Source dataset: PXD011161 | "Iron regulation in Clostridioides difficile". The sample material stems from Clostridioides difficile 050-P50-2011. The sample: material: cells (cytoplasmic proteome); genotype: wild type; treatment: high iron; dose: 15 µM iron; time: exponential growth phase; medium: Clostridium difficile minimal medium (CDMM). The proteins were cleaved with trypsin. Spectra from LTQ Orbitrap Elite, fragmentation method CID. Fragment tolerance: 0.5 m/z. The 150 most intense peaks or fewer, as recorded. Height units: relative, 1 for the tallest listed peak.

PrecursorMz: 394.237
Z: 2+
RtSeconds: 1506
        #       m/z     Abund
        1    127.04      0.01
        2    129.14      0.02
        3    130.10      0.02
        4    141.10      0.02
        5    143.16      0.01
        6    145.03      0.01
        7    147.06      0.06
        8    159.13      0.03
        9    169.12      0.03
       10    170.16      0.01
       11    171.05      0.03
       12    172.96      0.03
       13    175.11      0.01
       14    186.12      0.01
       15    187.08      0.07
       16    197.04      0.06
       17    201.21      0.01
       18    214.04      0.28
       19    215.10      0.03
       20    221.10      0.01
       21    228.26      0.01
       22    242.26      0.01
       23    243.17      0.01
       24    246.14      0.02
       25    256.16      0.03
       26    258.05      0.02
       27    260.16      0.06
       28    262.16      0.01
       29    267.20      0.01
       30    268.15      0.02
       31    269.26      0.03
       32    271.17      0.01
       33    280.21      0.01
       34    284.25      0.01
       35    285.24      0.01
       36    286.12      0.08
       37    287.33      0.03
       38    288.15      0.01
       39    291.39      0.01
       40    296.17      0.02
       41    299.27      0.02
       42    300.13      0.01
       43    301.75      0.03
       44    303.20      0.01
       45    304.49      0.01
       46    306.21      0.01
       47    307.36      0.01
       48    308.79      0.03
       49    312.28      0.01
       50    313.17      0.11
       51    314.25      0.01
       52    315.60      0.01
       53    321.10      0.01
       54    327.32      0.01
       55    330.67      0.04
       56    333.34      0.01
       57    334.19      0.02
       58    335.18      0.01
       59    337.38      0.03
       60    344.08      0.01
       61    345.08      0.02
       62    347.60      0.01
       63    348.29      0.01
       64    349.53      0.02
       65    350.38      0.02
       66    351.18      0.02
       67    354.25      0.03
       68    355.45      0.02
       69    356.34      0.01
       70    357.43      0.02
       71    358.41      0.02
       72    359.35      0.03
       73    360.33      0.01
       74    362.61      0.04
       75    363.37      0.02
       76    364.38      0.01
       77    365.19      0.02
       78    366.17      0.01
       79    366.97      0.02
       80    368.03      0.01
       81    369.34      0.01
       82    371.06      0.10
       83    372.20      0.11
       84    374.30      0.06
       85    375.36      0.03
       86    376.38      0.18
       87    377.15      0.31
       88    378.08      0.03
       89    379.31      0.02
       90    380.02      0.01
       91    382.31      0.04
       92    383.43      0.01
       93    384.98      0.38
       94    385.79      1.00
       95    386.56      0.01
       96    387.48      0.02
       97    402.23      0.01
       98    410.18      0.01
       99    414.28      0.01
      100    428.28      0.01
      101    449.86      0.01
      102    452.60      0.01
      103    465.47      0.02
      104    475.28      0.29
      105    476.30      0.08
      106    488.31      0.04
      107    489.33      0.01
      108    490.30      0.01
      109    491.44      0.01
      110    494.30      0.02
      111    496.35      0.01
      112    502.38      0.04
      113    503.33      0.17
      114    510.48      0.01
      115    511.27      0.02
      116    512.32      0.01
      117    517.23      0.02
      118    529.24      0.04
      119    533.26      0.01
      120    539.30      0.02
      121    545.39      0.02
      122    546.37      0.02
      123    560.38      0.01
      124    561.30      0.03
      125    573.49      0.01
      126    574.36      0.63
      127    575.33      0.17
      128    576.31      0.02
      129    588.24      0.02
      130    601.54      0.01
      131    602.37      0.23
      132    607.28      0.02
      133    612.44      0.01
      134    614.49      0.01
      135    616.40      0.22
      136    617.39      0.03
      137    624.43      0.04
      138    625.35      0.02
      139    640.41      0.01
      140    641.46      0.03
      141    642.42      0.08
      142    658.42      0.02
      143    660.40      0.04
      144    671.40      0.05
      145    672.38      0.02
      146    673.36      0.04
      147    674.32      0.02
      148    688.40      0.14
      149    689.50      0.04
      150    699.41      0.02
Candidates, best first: {"VNVTNIK": "99%"}
PTMs: none; Chemical formula: C34H62N10O11; Monoisotopic mass: 786.4600 Da; Matched intensity: 34%; Backbone bonds with an ion: 6 of 6; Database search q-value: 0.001; Measured neutral mass: 786.459 Da; Residues the ladder does not order: none
Matched peaks: 147.06: y1 | 197.04: b2-NH3 | 214.04: b2 | 260.16: y2 | 313.17: b3 | 374.30: y3 | 384.98: precursor-H2O 2+ | 475.28: y4 | 476.30: y4 isotope | 574.36: y5 | 575.33: y5 isotope | 641.46: b6 | 671.40: y6-NH3 | 672.38: y6-NH3 isotope | 688.40: y6 | 689.50: y6 isotope